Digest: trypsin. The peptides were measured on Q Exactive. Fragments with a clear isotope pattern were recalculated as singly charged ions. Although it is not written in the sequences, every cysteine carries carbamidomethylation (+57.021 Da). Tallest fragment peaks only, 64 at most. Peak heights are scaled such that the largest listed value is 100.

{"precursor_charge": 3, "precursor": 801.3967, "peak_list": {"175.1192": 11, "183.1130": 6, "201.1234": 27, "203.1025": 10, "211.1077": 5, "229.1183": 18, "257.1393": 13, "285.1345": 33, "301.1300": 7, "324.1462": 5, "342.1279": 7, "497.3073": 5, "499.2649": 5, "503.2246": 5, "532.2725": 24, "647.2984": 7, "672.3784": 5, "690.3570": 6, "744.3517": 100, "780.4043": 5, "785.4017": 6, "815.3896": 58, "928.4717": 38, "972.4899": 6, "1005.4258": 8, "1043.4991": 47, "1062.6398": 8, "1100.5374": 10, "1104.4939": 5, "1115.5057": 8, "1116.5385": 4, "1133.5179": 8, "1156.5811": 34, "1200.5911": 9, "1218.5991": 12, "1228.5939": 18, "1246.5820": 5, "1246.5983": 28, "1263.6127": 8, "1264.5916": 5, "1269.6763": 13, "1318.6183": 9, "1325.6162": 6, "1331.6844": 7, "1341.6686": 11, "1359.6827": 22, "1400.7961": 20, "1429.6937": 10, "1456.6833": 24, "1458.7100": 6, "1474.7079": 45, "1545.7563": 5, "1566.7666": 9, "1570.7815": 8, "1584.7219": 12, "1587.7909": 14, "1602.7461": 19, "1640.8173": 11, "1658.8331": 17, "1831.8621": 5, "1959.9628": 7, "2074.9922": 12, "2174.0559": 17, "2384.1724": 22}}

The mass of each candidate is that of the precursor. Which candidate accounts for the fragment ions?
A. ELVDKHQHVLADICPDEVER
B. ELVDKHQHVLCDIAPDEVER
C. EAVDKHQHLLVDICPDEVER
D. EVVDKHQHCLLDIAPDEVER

D, namely EVVDKHQHCLLDIAPDEVER. b and y ions with a match: 5 for A, 11 for B, 5 for C and 22 for D.

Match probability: 99%
Peak annotations: 175.12: y1 +R; 532.27: y4 +EVE; 647.30: y5 +D; 744.35: y6 +P; 815.39: y7 +A; 928.47: y8 +I; 1043.50: y9 +D; 1156.58: y10 +L; 1269.68: y11 +L; 1429.69: y12 +C; 1566.77: y13 +H; 1831.86: y15 +HQ; 1959.96: y16 +K; 2074.99: y17 +D; 2174.06: y18 +V; 229.12: b2 +EV; 1133.52: b9; 1246.60: b10 +L; 1359.68: b11 +L; 1474.71: b12 +D; 1587.79: b13 +I; 1658.83: b14 +A; 211.11: b2-H2O; 690.36: b6-H2O; 1115.51: b9-H2O; 1228.59: b10-H2O; 1341.67: b11-H2O; 785.40: b13-H2O++; 1640.82: b14-H2O; 201.12: a2; 1218.60: a10; 1331.68: a11; 342.13: internal-PDE